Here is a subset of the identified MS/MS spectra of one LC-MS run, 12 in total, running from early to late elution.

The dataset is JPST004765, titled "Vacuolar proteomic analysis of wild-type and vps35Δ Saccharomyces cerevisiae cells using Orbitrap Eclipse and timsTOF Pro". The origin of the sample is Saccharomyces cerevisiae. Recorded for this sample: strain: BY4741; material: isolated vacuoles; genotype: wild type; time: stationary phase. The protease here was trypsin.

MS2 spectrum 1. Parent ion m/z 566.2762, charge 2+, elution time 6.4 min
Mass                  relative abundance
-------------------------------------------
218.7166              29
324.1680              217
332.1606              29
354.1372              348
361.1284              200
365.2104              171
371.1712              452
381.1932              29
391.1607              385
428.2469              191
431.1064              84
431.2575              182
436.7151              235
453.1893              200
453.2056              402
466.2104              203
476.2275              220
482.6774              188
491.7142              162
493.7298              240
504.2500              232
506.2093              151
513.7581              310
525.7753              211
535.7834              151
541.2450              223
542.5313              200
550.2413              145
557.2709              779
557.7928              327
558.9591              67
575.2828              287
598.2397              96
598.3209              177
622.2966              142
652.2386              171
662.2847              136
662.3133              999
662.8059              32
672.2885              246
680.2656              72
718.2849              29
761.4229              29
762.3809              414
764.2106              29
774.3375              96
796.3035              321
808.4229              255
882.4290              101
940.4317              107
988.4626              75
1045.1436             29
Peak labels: 354.1372 = b(3)-17; 371.1712 = b(3); 381.1932 = y(7)(2+); 428.2469 = y(4); 436.7151 = y(8)-17(2+); 453.2056 = b(4)-17; 493.7298 = y(9)-17(2+); 557.2709 = b(5); 575.2828 = y(5); 662.3133 = y(6)
Putative IDs:
1) QNQVSM[Oxidation]PPSK [90%]
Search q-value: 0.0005
Protein: Myosin-3 (MYO3, P36006)
Stretches of unproven order: Q1-Q3, P7-K10

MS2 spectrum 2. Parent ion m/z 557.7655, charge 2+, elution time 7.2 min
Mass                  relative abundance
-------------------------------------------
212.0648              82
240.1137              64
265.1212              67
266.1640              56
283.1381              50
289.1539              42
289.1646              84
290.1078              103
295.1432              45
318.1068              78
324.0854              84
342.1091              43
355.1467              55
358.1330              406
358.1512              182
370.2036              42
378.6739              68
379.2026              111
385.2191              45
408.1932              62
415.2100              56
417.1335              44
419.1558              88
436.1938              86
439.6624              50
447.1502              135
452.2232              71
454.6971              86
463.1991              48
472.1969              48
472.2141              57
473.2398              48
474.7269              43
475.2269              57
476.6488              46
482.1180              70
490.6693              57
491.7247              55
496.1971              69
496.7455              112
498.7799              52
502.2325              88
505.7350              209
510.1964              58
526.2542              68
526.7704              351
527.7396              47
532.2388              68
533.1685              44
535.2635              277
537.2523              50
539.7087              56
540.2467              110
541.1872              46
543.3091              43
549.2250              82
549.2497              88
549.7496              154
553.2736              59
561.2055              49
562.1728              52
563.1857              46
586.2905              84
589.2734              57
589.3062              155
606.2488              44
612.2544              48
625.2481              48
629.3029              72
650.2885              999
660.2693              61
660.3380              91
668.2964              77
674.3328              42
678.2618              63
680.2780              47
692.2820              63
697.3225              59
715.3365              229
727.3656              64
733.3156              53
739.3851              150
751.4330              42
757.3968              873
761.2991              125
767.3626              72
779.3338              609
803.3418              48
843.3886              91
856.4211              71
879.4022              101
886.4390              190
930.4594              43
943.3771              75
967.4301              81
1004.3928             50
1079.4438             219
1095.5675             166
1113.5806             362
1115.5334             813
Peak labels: 212.0648 = b(2)-17; 358.1330 = b(3); 379.2026 = y(7)(2+); 385.2191 = y(3); 549.2497 = precursor-17(2+); 589.3062 = y(5); 660.3380 = y(6); 739.3851 = y(7)-18; 757.3968 = y(7); 886.4390 = y(8)
Putative IDs:
1) NNEPAGFTHK [99%]
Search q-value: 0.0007
Protein: Nucleoporin ASM4 (ASM4, Q05166)
Stretches of unproven order: G6-F7, T8-K10

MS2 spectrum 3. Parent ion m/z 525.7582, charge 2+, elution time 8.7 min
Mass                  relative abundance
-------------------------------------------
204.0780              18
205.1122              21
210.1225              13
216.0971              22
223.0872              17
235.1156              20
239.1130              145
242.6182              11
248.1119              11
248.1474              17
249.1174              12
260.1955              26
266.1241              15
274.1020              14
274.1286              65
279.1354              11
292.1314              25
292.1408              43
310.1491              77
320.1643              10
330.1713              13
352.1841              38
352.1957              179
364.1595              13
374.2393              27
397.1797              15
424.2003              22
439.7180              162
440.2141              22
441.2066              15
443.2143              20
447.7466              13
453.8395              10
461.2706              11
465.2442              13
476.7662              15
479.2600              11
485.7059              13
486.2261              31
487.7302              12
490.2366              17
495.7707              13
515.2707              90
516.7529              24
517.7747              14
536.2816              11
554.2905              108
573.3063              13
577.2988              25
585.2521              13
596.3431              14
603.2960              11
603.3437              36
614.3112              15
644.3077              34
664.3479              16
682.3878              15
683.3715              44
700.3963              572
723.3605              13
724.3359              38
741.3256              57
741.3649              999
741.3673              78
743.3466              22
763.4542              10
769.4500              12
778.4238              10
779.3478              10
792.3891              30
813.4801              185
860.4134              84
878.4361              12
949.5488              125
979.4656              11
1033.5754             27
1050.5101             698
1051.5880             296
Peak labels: 292.1408 = b(3)-18; 310.1491 = b(3); 439.7180 = y(7)(2+); 490.2366 = y(8)(2+); 515.2707 = y(4); 516.7529 = precursor-18(2+); 644.3077 = y(5); 723.3605 = y(6)-18; 724.3359 = y(6)-17; 741.3673 = y(6); 779.3478 = b(7); 860.4134 = y(7)-18; 878.4361 = y(7); 979.4656 = y(8); 1050.5101 = precursor
Putative IDs:
1) ATHPEGWPR [90%]
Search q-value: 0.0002
Protein: Medium-chain fatty acid ethyl ester synthase/esterase 2 (EHT1, P38295)
Stretches of unproven order: G6-W7, P8-R9
Probably co-isolated: THIPQTNLK, 2+, precursor 526.30. Ions: 239.1130 = b(2); 260.1955 = y(2); 352.1957 = b(3); 374.2393 = y(3); 603.3437 = y(5); 700.3963 = y(6); 813.4801 = y(7)

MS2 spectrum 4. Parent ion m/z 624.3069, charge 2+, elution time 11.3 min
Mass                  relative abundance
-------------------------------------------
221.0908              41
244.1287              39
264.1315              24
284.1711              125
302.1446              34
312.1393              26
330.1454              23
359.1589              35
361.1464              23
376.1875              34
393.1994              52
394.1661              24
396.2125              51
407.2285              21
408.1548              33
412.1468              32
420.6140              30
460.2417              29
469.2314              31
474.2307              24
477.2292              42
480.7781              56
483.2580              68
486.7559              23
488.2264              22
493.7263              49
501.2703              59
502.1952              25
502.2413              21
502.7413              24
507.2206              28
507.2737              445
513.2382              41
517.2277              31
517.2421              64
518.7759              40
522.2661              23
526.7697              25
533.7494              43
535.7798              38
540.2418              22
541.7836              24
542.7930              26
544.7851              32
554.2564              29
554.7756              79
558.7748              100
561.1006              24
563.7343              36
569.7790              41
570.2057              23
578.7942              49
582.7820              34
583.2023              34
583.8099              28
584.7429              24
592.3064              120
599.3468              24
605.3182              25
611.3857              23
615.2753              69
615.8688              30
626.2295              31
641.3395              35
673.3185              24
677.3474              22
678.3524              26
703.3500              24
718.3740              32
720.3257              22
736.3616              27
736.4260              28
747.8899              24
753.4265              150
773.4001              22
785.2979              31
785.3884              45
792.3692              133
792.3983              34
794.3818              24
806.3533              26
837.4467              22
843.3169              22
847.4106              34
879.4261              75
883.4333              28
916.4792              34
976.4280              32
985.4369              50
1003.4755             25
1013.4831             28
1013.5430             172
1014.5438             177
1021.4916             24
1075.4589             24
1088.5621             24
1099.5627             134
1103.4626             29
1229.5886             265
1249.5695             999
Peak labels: 284.1711 = y(2); 507.2737 = y(8)(2+); 541.7836 = y(9)-18(2+); 592.3064 = precursor-64(2+); 673.3185 = b(6)-64; 753.4265 = y(6); 916.4792 = y(7); 1013.5430 = y(8); 1014.5438 = y(8) isotope
Putative IDs:
1) M[Oxidation]SPYELVQHK [90%]
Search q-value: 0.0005
Protein: DNA-directed RNA polymerase I subunit RPA135 (RPA135, P22138)
Stretches of unproven order: M1-S2, E5-Q8, H9-K10

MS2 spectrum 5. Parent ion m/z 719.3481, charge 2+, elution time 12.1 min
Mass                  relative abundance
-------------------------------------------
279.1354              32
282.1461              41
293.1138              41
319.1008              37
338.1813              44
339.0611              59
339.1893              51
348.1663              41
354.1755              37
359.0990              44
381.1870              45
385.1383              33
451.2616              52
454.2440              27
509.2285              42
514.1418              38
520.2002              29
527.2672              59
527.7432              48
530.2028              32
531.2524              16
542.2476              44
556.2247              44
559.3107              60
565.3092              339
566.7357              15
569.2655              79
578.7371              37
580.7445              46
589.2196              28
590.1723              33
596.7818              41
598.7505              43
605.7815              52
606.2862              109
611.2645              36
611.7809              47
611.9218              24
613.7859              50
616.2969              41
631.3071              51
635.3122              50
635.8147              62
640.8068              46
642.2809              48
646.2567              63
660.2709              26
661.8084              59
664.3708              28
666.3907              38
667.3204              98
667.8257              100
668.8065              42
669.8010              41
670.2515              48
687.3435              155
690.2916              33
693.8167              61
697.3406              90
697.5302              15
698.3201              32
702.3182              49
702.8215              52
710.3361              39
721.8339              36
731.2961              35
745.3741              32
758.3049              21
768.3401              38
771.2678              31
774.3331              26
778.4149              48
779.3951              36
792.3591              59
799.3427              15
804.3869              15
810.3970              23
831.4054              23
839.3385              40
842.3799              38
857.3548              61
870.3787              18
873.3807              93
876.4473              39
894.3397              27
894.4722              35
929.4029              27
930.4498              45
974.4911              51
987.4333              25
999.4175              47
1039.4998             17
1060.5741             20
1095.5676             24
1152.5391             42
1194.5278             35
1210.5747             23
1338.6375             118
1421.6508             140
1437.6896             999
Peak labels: 338.1813 = y(2); 381.1870 = b(4)-18; 451.2616 = y(3); 565.3092 = y(4); 605.7815 = y(10)(2+); 660.2709 = b(6); 664.3708 = y(5); 687.3435 = precursor-64(2+); 710.3361 = precursor-18(2+); 774.3331 = b(7); 778.4149 = y(6); 873.3807 = b(8); 987.4333 = b(9); 1039.4998 = y(8); 1210.5747 = y(10); 1437.6896 = precursor
Putative IDs:
1) NLGNM[Oxidation]NNVNLYR [90%]
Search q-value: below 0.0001
Protein: Triacylglycerol lipase 5 (TGL5, Q12043)
Stretches of unproven order: N1-L2, G3-N4, M5-N6, Y11-R12

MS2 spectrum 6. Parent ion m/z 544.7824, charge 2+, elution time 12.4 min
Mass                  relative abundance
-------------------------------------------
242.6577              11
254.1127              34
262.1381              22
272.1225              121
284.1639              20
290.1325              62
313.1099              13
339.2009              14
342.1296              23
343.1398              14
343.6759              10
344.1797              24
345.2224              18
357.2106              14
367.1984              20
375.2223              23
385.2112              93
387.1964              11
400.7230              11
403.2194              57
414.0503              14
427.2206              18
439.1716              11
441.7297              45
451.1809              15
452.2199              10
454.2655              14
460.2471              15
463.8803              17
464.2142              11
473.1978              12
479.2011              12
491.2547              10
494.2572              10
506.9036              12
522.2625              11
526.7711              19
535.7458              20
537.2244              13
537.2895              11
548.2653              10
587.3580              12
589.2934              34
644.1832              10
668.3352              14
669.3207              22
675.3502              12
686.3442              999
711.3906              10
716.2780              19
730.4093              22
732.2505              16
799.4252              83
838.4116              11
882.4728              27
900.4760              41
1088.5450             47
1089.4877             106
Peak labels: 262.1381 = a(3); 272.1225 = b(3)-18; 290.1325 = b(3); 342.1296 = internal PED; 343.6759 = y(6)(2+); 345.2224 = y(3); 375.2223 = a(4); 385.2112 = b(4)-18; 403.2194 = b(4); 441.7297 = y(8)-18(2+); 460.2471 = y(4); 494.2572 = y(9)(2+); 589.2934 = y(5); 668.3352 = y(6)-18; 669.3207 = y(6)-17; 686.3442 = y(6); 799.4252 = y(7); 882.4728 = y(8)-18; 900.4760 = y(8)
Putative IDs:
1) TSTIPEDLGR [99%]
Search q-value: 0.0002
Protein: Phospholipid-transporting ATPase NEO1 (NEO1, P40527)
Stretches of unproven order: L8-R10

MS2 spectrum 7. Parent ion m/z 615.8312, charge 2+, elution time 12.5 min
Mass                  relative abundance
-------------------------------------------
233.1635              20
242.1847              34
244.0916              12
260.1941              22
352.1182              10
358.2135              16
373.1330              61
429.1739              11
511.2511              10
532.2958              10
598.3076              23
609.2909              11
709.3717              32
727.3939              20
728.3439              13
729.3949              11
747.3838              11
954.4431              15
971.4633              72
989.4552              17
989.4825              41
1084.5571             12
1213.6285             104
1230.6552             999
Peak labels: 242.1847 = b(2); 260.1941 = y(2); 709.3717 = b(6)-18; 727.3939 = b(6); 954.4431 = b(8)-17; 971.4633 = b(8); 989.4825 = y(8); 1084.5571 = b(9); 1230.6552 = precursor
Putative IDs:
1) KLDQEIEDLK [90%]
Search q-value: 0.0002
Protein: Protein CAJ1 (CAJ1, P39101)
Stretches of unproven order: K1-L2, D3-I6, E7-D8

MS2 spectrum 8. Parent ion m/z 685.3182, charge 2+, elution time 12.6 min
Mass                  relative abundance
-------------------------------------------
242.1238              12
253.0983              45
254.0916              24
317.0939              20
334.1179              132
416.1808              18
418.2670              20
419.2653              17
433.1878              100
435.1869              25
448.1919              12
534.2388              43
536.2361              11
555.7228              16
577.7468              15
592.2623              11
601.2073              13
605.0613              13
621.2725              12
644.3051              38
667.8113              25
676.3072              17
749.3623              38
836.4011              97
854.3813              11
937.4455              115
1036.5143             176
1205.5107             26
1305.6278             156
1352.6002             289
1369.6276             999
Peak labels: 334.1179 = b(2); 418.2670 = y(4); 433.1878 = b(3); 435.1869 = internal M[Oxidation]VTS; 534.2388 = b(4); 621.2725 = b(5); 644.3051 = b(6)-64; 676.3072 = precursor-18(2+); 749.3623 = y(7); 836.4011 = y(8); 937.4455 = y(9); 1036.5143 = y(10); 1205.5107 = b(11)-18; 1369.6276 = precursor
Putative IDs:
1) WM[Oxidation]VTSSEDGTIK [90%]
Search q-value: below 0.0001
Protein: Target of rapamycin complex subunit LST8 (LST8, P41318)
Stretches of unproven order: W1-M2, S6-D8, G9-K12

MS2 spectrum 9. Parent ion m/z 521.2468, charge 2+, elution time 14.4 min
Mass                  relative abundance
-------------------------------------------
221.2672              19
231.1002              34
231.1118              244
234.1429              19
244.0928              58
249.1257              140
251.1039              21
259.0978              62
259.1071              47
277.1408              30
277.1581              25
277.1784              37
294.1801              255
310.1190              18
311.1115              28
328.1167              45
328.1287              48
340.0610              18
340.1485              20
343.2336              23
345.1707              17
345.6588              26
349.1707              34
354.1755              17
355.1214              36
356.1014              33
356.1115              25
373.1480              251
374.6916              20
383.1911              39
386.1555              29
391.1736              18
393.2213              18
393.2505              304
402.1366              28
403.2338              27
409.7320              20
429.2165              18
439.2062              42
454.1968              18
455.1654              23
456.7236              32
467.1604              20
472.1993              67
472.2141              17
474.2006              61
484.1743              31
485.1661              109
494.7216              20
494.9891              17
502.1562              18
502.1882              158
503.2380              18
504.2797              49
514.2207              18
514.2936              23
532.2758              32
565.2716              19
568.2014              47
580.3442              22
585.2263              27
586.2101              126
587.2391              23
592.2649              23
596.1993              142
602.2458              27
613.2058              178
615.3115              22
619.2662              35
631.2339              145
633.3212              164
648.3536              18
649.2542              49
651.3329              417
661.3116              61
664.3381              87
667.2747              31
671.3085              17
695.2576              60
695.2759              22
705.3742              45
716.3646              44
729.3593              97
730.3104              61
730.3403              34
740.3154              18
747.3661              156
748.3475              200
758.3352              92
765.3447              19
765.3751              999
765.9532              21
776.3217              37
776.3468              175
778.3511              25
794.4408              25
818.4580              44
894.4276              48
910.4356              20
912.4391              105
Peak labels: 244.0928 = internal NE; 249.1257 = a(2); 259.1071 = b(2)-18; 277.1581 = y(2)-17; 294.1801 = y(2); 373.1480 = b(3)-18; 383.1911 = y(6)(2+); 393.2505 = y(3); 456.7236 = y(7)(2+); 472.1993 = internal NEEV; 502.1882 = b(4)-18; 504.2797 = y(4)-18; 631.2339 = b(5)-18; 633.3212 = y(5)-18; 651.3329 = y(5); 730.3104 = b(6)-18; 747.3661 = y(6)-18; 748.3475 = y(6)-17; 765.3751 = y(6); 894.4276 = y(7)-18; 912.4391 = y(7)
Putative IDs:
1) EFNEEVFK [99%]
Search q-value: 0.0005
Protein: Protein translocation protein SEC63 (SEC63, P14906)
Stretches of unproven order: F7-K8

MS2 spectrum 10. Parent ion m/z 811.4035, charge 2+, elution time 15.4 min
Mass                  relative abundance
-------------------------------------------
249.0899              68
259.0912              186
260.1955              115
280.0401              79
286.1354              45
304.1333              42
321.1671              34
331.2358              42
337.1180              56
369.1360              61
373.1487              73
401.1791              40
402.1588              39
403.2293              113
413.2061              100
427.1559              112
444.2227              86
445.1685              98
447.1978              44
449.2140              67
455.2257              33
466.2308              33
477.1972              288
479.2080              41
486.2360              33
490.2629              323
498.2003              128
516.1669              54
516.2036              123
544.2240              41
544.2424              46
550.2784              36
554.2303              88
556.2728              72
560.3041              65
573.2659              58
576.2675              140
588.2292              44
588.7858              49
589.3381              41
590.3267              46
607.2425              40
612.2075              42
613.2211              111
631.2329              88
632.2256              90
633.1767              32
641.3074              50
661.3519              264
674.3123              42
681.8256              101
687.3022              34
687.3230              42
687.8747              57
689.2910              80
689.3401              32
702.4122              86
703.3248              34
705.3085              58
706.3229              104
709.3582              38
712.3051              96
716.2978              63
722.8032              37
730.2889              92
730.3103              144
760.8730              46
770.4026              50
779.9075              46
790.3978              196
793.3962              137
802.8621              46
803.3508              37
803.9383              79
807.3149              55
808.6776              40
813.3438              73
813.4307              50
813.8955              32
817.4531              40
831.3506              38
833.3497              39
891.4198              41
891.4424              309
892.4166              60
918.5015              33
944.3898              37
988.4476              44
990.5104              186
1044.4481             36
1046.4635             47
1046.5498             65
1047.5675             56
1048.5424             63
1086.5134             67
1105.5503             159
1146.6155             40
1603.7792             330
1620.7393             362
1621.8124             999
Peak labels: 249.0899 = b(2); 403.2293 = y(3); 477.1972 = b(4); 490.2629 = y(4); 576.2675 = b(5); 589.3381 = y(5); 687.3022 = b(6)-18; 702.4122 = y(6); 705.3085 = b(6); 1046.5498 = y(9); 1621.8124 = precursor
Putative IDs:
1) M[Oxidation]TVEVETNIVSVER [90%]
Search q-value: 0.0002
Protein: Metal resistance protein YCF1 (YCF1, P39109)
Stretches of unproven order: M1-T2, V3-E4, T7-N8, V12-R14

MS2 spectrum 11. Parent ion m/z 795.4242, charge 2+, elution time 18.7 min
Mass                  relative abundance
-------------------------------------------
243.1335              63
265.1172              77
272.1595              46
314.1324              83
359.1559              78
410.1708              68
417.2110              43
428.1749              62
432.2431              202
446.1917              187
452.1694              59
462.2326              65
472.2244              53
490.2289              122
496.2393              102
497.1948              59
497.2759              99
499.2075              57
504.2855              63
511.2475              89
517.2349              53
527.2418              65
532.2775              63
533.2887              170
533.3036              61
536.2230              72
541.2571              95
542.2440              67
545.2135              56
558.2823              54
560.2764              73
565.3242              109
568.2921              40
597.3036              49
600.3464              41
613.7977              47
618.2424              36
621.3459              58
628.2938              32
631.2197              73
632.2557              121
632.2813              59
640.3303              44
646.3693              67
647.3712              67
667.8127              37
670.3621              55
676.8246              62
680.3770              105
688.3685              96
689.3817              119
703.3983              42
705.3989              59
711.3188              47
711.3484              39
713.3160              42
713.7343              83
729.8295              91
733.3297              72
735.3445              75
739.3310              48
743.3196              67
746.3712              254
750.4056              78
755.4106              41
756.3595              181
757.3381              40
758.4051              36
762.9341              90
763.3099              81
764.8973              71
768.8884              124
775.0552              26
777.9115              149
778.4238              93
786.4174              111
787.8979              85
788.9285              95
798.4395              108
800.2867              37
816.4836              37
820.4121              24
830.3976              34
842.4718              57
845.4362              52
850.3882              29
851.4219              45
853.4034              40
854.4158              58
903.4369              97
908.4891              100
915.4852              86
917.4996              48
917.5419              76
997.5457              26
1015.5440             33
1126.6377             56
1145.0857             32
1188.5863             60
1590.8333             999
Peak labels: 272.1595 = internal TLG; 314.1324 = b(3)-18; 428.1749 = b(4)-18; 432.2431 = y(4); 446.1917 = b(4); 533.2887 = y(5); 541.2571 = b(5)-18; 542.2440 = b(5)-17; 621.3459 = y(12)-17(2+); 646.3693 = y(6); 680.3770 = y(13)(2+); 703.3983 = y(7); 756.3595 = b(7)-18; 757.3381 = b(7)-17; 786.4174 = precursor-18(2+); 816.4836 = y(8); 917.5419 = y(9); 1126.6377 = y(11)-18
Putative IDs:
1) ETTNLNTLGITLGDK [99%]
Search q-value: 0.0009
Protein: ER membrane protein complex subunit 1 (EMC1, P25574)
Stretches of unproven order: E1-T2, T3-N4, L5-N6, L12-K15

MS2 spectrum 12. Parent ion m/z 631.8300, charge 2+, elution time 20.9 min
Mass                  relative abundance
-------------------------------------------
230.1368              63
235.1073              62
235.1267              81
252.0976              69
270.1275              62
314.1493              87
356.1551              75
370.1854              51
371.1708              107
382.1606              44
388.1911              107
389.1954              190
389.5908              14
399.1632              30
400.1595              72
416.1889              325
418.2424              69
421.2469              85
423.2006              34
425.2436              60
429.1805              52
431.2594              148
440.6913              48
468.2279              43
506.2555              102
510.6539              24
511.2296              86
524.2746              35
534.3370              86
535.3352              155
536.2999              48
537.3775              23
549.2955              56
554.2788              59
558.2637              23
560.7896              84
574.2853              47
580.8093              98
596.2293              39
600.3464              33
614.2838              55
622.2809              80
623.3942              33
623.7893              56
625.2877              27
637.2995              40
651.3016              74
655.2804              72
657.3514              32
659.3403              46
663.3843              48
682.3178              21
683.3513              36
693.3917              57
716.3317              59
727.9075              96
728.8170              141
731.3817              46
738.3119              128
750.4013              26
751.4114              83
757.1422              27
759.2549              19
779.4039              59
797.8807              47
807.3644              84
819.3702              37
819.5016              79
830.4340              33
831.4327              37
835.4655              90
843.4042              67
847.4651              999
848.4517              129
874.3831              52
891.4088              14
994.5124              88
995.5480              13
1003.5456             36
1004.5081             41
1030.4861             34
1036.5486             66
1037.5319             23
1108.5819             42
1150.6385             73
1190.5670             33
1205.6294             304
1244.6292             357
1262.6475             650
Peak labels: 252.0976 = b(3)-17; 399.1632 = b(4)-17; 416.1889 = b(4); 421.2469 = y(3); 534.3370 = y(4); 574.2853 = internal PTDIF; 614.2838 = b(6); 750.4013 = y(6); 830.4340 = y(7)-17; 847.4651 = y(7); 994.5124 = y(8); 1108.5819 = y(9); 1205.6294 = y(10); 1262.6475 = precursor
Putative IDs:
1) GPNFPTDIFVR [99%]
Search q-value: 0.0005
Protein: Vacuolar basic amino acid transporter 1 (VBA1, Q04301)
Stretches of unproven order: F9-R11